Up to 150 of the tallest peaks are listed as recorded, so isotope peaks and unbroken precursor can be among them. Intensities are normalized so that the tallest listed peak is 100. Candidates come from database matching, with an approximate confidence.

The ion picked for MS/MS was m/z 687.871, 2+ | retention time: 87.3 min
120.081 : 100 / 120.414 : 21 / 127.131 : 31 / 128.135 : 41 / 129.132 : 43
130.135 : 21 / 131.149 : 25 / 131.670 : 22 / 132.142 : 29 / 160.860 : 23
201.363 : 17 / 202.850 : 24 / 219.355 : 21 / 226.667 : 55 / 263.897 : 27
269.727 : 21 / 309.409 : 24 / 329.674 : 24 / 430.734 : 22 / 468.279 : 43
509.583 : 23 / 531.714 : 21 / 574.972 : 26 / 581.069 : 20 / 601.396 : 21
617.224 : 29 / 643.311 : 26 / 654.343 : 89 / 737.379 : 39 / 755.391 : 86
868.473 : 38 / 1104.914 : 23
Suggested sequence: [TMTpro]-YADTLFDIL
Probability correct: 0.95
Mods: a TMTpro tag on the N-terminus
Formula: C59[13C]7H100N10[15N]2O19
Calculated mass: 1373.7403 Da
Matched intensity: 55%
Source protein: eIF5-mimic protein 1 (BZW2, Q9Y6E2)
Species: Homo sapiens
Measured neutral mass: 1373.727 Da
Residues the ladder does not order: A2-D3, F6-L9
Peaks accounted for: 120.081 F immonium, 127.131 tag reporter, 128.135 tag reporter, 129.132 tag reporter, 130.135 tag reporter, 131.149 tag reporter, 132.142 tag reporter, 468.279 b1, 654.343 b3, 737.379 b4-H2O, 755.391 b4, 868.473 b5

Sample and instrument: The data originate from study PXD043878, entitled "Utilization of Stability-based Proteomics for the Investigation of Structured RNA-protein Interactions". The sample material stems from Homo sapiens. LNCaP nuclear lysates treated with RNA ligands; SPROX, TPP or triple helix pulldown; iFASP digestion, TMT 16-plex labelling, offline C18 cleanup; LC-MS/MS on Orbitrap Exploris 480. Experimental condition: strain: LNCaP; material: nuclear lysate. Digestion of the proteins employed trypsin. Spectra were acquired by HCD fragmentation; the instrument was Orbitrap Exploris 480.